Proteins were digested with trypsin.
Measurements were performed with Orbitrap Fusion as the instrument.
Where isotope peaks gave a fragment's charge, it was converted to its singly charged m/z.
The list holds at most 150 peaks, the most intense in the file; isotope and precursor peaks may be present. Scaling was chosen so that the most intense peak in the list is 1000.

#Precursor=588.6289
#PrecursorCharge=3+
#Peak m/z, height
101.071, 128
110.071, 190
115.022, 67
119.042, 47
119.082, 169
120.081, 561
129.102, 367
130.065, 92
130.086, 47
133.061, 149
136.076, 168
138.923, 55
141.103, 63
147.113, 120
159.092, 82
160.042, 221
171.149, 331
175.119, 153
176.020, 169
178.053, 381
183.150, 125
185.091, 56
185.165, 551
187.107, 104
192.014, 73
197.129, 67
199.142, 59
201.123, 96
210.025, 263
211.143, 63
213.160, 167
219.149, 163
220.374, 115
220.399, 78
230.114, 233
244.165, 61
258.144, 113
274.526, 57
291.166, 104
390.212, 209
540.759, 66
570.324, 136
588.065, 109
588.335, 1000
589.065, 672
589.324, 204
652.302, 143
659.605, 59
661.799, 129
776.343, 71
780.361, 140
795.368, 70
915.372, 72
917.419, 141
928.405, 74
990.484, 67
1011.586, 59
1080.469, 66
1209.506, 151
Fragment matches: y1 +R at 175.119, y4 +GGT at 390.212, y6 +FD at 652.302, y7 +Q at 780.361, y8 +H at 917.419, y9 +Y at 1080.469, y10 +E at 1209.506, y11^2 +L at 661.799, b2 +VL at 213.160, b14^2 at 795.368, a2 at 185.165, Q immonium at 101.071, H immonium at 110.071, F immonium at 120.081, Y immonium at 136.076
Putative peptide: VLTQLEYHQFDGGTR, confident
Calculated monoisotopic mass: 1762.8638 Da; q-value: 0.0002; Neutral mass: 1762.865 Da